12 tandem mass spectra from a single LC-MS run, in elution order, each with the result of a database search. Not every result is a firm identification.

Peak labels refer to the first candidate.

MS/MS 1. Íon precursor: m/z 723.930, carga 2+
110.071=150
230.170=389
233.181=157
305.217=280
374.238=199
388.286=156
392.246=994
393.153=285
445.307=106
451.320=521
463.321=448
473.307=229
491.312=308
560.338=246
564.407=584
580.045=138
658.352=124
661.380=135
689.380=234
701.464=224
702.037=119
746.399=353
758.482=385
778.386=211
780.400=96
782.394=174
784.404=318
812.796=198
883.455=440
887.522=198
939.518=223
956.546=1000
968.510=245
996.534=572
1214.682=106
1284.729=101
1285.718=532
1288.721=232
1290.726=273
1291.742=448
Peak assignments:
- 110.071: immonium H
- 392.246: b1
- 393.153: int(S[Dehydrated]EGH)
- 451.320: y1
- 463.321: a2
- 473.307: b2-H2O
- 491.312: b2
- 560.338: b3
- 564.407: y2
- 661.380: a4
- 689.380: b4
- 701.464: y3
- 746.399: b5
- 758.482: y4
- 883.455: b6
- 887.522: y5
- 939.518: y6-NH3
- 956.546: y6
- 996.534: b7
Proposed sequence: [TMTpro]-SVS[Dehydrated]EGHLK[TMTpro] (90%)

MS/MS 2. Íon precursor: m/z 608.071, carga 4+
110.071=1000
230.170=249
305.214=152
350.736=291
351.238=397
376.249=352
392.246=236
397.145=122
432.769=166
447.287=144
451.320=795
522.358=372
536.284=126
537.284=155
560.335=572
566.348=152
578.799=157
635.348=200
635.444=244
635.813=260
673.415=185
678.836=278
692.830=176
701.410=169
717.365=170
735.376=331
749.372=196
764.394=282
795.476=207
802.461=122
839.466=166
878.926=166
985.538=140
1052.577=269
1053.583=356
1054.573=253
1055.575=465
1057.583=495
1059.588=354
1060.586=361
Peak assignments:
- 110.071: immonium H
- 305.214: whole tag
- 392.246: b1
- 451.320: y1
- 522.358: y2
- 560.335: b3
- 578.799: b8++
- 635.444: y3
- 635.813: b9++
- 673.415: b4
- 692.830: b10++
- 717.365: y9++
- 749.372: b11++
- 795.476: y4
- 802.461: b5
- 878.926: y12++
Proposed sequence: [TMTpro]-SPAIEGHC[Carbamidomethyl]NNIHC[Carbamidomethyl]LAK[TMTpro] (99%)

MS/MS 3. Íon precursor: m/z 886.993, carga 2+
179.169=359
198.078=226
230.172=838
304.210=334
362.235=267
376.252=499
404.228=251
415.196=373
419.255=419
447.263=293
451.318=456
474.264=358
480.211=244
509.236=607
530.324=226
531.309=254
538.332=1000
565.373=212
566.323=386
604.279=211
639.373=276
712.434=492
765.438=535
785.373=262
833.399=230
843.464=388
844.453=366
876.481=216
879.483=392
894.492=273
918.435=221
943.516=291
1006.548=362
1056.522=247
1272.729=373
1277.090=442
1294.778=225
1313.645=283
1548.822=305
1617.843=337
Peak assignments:
- 362.235: b1
- 419.255: b2
- 451.318: y1
- 538.332: a3
- 566.323: b3
- 765.438: y4
- 876.481: b6-H2O
- 879.483: y5
- 894.492: b6
Proposed sequence: [TMTpro]-GGFTVQNEANK[TMTpro] (99%)

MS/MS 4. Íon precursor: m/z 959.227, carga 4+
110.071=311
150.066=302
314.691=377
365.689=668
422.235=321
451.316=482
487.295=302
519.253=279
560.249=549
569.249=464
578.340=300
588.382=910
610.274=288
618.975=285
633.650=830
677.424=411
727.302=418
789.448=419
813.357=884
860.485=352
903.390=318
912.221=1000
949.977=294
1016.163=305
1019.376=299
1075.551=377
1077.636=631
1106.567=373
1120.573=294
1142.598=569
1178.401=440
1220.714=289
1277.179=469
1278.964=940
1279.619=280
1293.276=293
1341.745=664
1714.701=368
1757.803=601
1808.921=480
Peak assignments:
- 110.071: immonium H
- 422.235: y5-NH3++
- 451.316: y1
- 487.295: y6++
- 588.382: y2
- 633.650: b11+++
- 789.448: y4
- 860.485: y5
- 949.977: b11++
- 1341.745: y9-H2O
Proposed sequence: [TMTpro]-SHAC[Carbamidomethyl]ENDQYGK[TMTpro]PGGC[Carbamidomethyl]SDIC[Carbamidomethyl]LLANSHK[TMTpro] selected as M+3 (60%)

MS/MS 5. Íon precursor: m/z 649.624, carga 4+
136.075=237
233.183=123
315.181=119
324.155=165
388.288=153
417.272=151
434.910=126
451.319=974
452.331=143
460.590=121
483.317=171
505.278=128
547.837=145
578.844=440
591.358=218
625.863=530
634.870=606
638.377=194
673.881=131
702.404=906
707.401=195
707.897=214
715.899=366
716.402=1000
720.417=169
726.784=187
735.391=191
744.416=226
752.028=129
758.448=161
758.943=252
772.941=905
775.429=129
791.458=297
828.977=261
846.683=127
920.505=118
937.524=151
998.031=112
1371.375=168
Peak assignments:
- 136.075: immonium Y
- 451.319: y1
- 483.317: b3++
- 547.837: b4++
- 591.358: b5++
- 625.863: b6-H2O++
- 634.870: b6++
- 707.401: b7-H2O++
- 707.897: y9++
- 716.402: b7++
- 772.941: b8++
- 920.505: y5-H2O
- 937.524: b11++
Proposed sequence: [TMTpro]-VK[TMTpro]EESSYILESN[Deamidated]RK[TMTpro] (85%); else [TMTpro]-VK[TMTpro]EESSYILESNRK[TMTpro] selected as M+1 (5%)
The extra dalton could be deamidation or an isotope peak.

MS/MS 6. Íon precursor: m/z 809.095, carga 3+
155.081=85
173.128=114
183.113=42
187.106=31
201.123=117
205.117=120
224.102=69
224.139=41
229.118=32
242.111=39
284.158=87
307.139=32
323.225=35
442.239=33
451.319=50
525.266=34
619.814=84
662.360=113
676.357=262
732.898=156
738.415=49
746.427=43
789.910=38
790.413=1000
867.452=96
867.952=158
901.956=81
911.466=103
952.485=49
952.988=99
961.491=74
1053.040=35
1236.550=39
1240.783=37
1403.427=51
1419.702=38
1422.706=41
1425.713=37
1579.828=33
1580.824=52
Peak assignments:
- 155.081: int(PG)
- 173.128: int(TV-CO)
- 183.113: int(TV-H2O)
- 187.106: y2-H2O
- 201.123: int(TV)
- 205.117: y2
- 224.102: int(PGS-H2O)
- 229.118: int(ID)
- 242.111: int(PGS)
- 442.239: b4++
- 619.814: b8++
- 676.357: b9++
- 732.898: b10++
- 790.413: b11++
- 867.452: b13++
- 867.952: b13++ isotope
- 901.956: b14-H2O++
- 952.485: b15-H2O++
- 952.988: b15-H2O++ isotope
- 1053.040: b17-NH3++
- 1579.828: b11
- 1580.824: b11 isotope
Proposed sequence: [TMTpro]-YC[Carbamidomethyl]VRPNSGIIDPGSTVTVSV (90%)

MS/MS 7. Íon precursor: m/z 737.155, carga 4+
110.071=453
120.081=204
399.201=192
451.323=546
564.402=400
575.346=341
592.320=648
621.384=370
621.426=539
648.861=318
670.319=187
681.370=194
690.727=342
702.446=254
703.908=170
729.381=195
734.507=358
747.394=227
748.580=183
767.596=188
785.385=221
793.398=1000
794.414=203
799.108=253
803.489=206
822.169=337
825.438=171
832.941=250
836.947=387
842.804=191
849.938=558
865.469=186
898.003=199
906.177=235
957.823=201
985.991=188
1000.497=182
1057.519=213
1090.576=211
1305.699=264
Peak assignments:
- 110.071: immonium H
- 451.323: y1
- 564.402: y2
- 592.320: b8++
- 621.426: y3
- 648.861: b9++
- 702.446: b4
- 734.507: y4
- 793.398: b11++
- 803.489: b5
- 825.438: y12++
- 849.938: b12++
Proposed sequence: [TMTpro]-NGLLTEHNIC[Carbamidomethyl]EIN[Deamidated]GQNVIGLK[TMTpro] (70%); else [TMTpro]-NGLLTEHNIC[Carbamidomethyl]EINGQN[Deamidated]VIGLK[TMTpro] (15%)

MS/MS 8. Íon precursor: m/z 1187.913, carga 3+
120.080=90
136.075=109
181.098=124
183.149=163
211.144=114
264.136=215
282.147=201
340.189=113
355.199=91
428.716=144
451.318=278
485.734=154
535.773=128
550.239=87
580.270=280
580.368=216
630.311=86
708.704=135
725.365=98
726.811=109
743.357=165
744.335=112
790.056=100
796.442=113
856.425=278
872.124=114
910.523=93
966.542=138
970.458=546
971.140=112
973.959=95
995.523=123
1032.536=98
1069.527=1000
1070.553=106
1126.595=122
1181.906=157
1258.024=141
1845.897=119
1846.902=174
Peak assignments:
- 120.080: immonium F
- 136.075: immonium Y
- 183.149: int(PL-CO)
- 211.144: int(PL)
- 340.189: int(PLE)
- 355.199: y3++
- 451.318: y1
- 580.270: b2
- 580.368: y2
- 796.442: y4
- 856.425: b4
- 966.542: y6
- 970.458: b5
- 973.959: y14++
- 1069.527: b6
- 1126.595: y7
- 1181.906: precursor-NH3+++
- 1845.897: y13
- 1846.902: y13 isotope
Proposed sequence: [TMTpro]-C[Carbamidomethyl]DYINVPTTVFTPLEYGC[Carbamidomethyl]C[Carbamidomethyl]GLSEEK[TMTpro] selected as M+1 (99%)

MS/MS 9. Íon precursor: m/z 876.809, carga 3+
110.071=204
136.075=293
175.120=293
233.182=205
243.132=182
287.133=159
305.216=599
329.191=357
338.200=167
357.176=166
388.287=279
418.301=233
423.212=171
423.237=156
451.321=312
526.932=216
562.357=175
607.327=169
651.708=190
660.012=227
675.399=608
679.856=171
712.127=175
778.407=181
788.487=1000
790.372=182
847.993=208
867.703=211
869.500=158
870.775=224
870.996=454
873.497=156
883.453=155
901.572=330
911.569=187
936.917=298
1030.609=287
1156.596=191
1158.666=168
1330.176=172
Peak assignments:
- 136.075: immonium Y
- 305.216: whole tag
- 357.176: int(QLD)
- 418.301: b1
- 451.321: y1
- 562.357: y2
- 675.399: b3
- 788.487: b4
- 901.572: b5
- 1030.609: b6
- 1158.666: b7
Proposed sequence: [TMTpro]-IQEIIEQLDVTTSEYE[Dehydrated]K[TMTpro] (50%); else [TMTpro]-IQEIIEQLDVT[Dehydrated]TSEYEK[TMTpro] (10%); else [TMTpro]-IQEIIEQLDVTT[Dehydrated]SEYEK[TMTpro] (10%); else [TMTpro]-IQEIIEQLDVTTS[Dehydrated]EYEK[TMTpro] (5%)
The peaks do not settle the modification site.

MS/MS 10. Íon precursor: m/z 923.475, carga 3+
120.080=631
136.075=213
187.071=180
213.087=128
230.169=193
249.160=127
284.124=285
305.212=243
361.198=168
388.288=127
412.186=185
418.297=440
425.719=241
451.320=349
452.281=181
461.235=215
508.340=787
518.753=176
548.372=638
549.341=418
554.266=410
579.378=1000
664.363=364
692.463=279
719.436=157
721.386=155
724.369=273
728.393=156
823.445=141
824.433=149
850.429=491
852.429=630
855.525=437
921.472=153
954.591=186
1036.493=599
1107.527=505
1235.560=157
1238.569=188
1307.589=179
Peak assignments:
- 120.080: immonium F
- 136.075: immonium Y
- 187.071: int(GE)
- 305.212: whole tag
- 418.297: b1
- 451.320: y1
- 508.340: y2
- 549.341: b2
- 579.378: y3
- 664.363: b3
- 692.463: y4
- 721.386: b4
- 850.429: b5
- 855.525: y5
- 921.472: b6
- 954.591: y6
- 1036.493: b7
- 1107.527: b8
- 1238.569: b9
- 1307.589: b10-H2O
Proposed sequence: [TMTpro]-IMN[Deamidated]GEADAMSLDGGFVYIAGK[TMTpro] (99%)

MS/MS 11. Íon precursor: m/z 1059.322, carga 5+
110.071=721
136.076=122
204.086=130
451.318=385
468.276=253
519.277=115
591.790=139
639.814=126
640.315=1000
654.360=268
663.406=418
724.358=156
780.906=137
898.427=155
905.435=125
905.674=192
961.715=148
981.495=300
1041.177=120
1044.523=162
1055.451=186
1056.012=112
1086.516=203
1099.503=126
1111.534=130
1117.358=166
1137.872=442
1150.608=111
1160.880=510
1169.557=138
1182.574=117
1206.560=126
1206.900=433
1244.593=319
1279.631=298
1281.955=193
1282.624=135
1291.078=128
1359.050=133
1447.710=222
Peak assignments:
- 110.071: immonium H
- 136.076: immonium Y
- 451.318: y1
- 468.276: b1
- 591.790: y7++
- 640.315: y8++
- 654.360: b2
- 663.406: y3
- 724.358: y10++
- 780.906: y11++
- 981.495: b5
- 1099.503: b25+++
- 1111.534: b16++
- 1160.880: b27+++
- 1182.574: y7
- 1206.560: b28+++
- 1206.900: b28+++ isotope
- 1279.631: y8
- 1281.955: b30+++
- 1291.078: b19++
- 1447.710: y10
Proposed sequence: [TMTpro]-YWPTEPGEYAVHVIC[Carbamidomethyl]DDEDIRDSPFIAHILPAPPDC[Carbamidomethyl]FPDK[TMTpro] selected as M+2 (90%)

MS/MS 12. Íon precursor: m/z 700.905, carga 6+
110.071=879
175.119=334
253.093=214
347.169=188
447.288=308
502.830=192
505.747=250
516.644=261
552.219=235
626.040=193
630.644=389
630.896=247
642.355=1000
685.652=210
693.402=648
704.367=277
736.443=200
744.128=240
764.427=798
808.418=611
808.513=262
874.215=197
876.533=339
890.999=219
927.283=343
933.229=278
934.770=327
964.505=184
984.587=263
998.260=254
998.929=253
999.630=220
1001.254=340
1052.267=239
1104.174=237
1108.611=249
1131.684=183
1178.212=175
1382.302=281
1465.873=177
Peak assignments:
- 110.071: immonium H
- 175.119: y1
- 347.169: y3
- 447.288: b2
- 642.355: y6
- 764.427: b5
- 874.215: b16+++
- 998.260: b20+++
Proposed sequence: [TMTpro]-AAPGYHMAK[TMTpro]LIIK[TMTpro]LVTSIGDVVNHDPVVGDR selected as M+2 (60%)

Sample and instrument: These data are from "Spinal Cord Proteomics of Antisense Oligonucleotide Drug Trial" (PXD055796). Material from Homo sapiens was analysed. Sample details: run type: fraction series; material: spinal cord tissue; extract: high-pH reversed-phase peptide fraction; fraction: 86. Digest: trypsin. The mass spectrometer used was Orbitrap Astral, with HCD as the fragmentation method.